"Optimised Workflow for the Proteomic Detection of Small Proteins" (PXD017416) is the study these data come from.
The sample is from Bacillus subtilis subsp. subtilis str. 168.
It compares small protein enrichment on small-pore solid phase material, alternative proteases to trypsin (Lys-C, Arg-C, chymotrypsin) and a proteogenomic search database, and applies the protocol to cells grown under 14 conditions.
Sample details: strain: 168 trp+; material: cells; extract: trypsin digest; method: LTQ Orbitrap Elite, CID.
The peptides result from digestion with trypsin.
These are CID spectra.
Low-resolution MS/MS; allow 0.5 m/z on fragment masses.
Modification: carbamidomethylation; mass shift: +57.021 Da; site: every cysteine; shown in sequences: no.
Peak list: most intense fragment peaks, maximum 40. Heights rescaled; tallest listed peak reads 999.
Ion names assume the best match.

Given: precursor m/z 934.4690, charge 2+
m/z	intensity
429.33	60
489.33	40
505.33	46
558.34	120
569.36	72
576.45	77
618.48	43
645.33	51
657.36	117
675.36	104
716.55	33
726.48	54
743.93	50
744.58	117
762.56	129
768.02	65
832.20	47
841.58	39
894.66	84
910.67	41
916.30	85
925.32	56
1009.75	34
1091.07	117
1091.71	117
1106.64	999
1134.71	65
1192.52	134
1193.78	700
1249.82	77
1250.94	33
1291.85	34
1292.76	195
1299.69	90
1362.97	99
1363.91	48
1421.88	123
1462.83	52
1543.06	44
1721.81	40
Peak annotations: 569.36: y5 | 894.66: y8 +PDI | 505.33: y9++ +D | 1106.64: y10 +P | 1193.78: y11 +S | 1292.76: y12 +V | 1421.88: y13 +E | 768.02: y14++ +I | 576.45: b5 | 675.36: b6 +V | 762.56: b7 +S | 1299.69: b12 | 1462.83: b13 +Y | 1721.81: b16 +TTG | 429.33: b4-H2O | 558.34: b5-H2O | 657.36: b6-H2O | 744.58: b7-H2O
Proposed sequence: SVFIEVSPDPDIYTTGK
Estimated confidence: 99%
Mods: none
Elemental formula: C85H130N18O29
Calculated monoisotopic mass: 1866.9251 Da
Matched intensity: 70%
Backbone bonds with an ion: 10 of 16
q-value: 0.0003
Protein match: Uncharacterized ABC transporter substrate-binding lipoprotein YvrC (yvrC, O34805)
Taxon: Bacillus subtilis